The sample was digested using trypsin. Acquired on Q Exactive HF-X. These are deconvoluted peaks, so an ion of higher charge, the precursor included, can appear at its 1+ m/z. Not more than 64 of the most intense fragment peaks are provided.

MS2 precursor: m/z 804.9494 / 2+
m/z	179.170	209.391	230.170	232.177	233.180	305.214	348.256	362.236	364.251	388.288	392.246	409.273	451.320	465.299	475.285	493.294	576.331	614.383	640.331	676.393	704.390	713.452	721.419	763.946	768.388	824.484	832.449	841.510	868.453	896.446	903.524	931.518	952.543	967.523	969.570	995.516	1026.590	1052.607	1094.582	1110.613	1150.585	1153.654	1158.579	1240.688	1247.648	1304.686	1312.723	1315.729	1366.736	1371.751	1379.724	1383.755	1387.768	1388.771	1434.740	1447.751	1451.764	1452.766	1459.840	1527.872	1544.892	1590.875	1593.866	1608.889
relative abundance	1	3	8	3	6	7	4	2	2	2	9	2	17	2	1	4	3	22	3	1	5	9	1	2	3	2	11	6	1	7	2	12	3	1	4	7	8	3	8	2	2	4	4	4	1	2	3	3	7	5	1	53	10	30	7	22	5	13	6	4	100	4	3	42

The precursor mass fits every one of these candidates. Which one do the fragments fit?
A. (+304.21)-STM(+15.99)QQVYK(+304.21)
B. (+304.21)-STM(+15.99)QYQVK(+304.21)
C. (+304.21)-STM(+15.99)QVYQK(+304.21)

Answer A: (+304.21)-STM(+15.99)QQVYK(+304.21).

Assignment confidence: 99%
Matched peaks: {"305.214": "whole tag", "364.251": "a1", "392.246": "b1", "451.320": "y1", "465.299": "a2", "475.285": "b2-H2O", "493.294": "b2", "576.331": "b3-CH4SO", "614.383": "y2", "640.331": "b3", "704.390": "b4-CH4SO", "713.452": "y3", "768.388": "b4", "824.484": "y4-NH3", "832.449": "b5-CH4SO", "841.510": "y4", "868.453": "a5", "896.446": "b5", "931.518": "b6-CH4SO", "952.543": "y5-NH3", "967.523": "a6", "969.570": "y5", "995.516": "b6", "1052.607": "y6-CH4SO", "1094.582": "b7-CH4SO", "1153.654": "y7-CH4SO", "1158.579": "b7", "1608.889": "precursor"}